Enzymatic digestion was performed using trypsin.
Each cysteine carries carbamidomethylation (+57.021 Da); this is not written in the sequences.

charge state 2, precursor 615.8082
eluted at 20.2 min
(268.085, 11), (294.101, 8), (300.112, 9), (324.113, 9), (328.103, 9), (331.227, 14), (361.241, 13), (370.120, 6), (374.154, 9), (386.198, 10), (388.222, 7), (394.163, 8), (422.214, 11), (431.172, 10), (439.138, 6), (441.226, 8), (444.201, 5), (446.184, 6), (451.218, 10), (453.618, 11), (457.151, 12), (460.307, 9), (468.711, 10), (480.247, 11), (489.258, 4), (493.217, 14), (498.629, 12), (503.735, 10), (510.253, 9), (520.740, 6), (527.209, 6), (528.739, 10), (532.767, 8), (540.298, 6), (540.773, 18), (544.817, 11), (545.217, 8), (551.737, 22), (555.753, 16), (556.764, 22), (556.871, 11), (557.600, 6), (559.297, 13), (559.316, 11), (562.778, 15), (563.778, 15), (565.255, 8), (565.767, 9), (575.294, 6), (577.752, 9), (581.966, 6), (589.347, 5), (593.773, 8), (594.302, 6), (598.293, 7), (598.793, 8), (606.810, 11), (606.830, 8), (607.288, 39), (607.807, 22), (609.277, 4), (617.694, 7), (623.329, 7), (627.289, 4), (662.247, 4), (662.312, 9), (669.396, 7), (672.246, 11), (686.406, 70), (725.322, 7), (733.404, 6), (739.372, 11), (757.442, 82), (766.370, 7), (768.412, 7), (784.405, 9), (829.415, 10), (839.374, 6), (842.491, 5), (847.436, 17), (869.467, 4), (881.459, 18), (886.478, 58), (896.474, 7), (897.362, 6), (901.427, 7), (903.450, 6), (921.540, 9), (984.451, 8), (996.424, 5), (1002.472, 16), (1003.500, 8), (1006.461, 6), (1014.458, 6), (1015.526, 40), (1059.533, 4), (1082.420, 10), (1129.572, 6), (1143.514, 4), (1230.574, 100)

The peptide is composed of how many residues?
The peptide is 11 residues long.

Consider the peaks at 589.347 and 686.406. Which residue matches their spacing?
The difference is 97.059, which corresponds to proline (P), residue mass 97.053.

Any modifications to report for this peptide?
None.

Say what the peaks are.
361.241	y3
431.172	TEEA internal
457.151	b4-NH3
460.307	y4
527.209	b5-H2O
540.298	PEVTL internal
545.217	b5
589.347	y5
606.810	precursor-H2O^2
607.288	precursor-NH3^2
686.406	y6
757.442	y7
869.467	y8-NH3
886.478	y8
1015.526	y9

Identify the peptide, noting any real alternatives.
NTEEAPEVTLK
ID confidence: near certain, 99%
Other candidates: nothing close